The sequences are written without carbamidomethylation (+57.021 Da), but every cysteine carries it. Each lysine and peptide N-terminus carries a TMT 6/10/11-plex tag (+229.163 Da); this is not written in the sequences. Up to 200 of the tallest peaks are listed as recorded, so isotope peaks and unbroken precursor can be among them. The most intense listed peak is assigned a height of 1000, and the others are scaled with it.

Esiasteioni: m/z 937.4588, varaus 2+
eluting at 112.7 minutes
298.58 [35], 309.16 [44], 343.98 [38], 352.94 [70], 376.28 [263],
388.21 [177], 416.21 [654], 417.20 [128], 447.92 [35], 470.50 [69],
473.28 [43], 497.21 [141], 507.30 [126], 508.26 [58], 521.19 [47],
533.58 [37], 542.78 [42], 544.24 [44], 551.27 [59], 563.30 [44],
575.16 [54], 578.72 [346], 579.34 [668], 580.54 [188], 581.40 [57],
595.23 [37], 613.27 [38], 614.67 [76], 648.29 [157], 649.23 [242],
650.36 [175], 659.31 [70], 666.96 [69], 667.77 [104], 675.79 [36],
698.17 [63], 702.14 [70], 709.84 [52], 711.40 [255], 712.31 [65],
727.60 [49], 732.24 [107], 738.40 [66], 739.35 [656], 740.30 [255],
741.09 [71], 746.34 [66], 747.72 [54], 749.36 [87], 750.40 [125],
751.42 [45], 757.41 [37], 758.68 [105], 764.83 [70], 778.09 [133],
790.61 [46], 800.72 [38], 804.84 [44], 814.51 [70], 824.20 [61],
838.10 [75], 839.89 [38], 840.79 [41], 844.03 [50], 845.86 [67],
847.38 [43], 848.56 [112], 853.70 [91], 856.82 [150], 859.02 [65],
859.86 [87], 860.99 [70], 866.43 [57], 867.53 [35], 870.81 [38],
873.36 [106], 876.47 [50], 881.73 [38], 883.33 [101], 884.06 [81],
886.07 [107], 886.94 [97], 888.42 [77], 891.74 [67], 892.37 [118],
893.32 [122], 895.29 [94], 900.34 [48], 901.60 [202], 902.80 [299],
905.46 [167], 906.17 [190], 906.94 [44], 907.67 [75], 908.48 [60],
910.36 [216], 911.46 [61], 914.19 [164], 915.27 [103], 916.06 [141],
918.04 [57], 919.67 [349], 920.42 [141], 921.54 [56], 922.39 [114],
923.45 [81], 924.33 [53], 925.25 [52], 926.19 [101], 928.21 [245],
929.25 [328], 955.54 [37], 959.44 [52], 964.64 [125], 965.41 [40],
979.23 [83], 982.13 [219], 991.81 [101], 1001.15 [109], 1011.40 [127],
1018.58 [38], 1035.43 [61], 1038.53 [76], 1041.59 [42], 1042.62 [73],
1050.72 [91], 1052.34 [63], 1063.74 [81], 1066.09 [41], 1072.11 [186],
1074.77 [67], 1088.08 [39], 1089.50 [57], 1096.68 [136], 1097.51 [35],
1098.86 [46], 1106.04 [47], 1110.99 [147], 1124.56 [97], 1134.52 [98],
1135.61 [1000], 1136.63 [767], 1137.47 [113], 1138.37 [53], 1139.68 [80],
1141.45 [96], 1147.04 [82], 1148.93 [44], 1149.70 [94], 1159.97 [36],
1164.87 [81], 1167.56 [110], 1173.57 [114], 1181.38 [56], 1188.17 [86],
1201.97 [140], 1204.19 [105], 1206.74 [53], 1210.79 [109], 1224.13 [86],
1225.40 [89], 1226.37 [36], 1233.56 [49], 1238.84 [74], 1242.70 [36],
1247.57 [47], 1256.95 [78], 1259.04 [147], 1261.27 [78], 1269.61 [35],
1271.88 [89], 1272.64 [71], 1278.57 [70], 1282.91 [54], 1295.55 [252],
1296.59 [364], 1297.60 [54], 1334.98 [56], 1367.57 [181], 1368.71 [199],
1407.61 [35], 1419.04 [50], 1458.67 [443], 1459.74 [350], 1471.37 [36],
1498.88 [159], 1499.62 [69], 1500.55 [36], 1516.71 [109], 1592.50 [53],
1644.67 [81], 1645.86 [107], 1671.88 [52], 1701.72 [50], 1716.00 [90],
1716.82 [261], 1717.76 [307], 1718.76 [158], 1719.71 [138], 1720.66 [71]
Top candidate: WYCPQCTAAMK (confidence 99%)
Monoisotopic mass: 1872.9091 Da
Mass error: -3.2 ppm
Explained intensity: 33%
Bonds covered: 9 of 10
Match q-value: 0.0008
Protein match: Inhibitor of growth protein 3 (ING3, Q9NXR8)
Position in protein: 401-411
Order not fixed by the main ion series: T7-A8
Identified fragments: y1 at 376.28 | y2 at 507.30 | y5 at 750.40 | y6 at 910.36 | y7 at 1038.53 | y8 at 1135.61 | y9 at 1295.55 | y9 2+ at 648.29 | y10 at 1458.67 | b1 at 416.21 | b2 at 579.34 | b3 at 739.35 | b6 at 1124.56 | b8 at 1296.59 | b9 at 1367.57 | a1 at 388.21 | a2 at 551.27 | a3 at 711.40 | b1 13C at 417.20 | y2 13C at 508.26 | b3 13C at 740.30 | y5 13C at 751.42 | y6 13C at 911.46 | y8 13C at 1136.63 | b8 13C at 1297.60 | y10 13C at 1459.74

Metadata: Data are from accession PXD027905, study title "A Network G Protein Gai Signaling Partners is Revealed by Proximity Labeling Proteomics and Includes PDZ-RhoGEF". Organism: Homo sapiens. Peptides were generated by digestion with trypsin. These are CID spectra acquired on Orbitrap Fusion. Fragment m/z values are accurate only to about 0.5.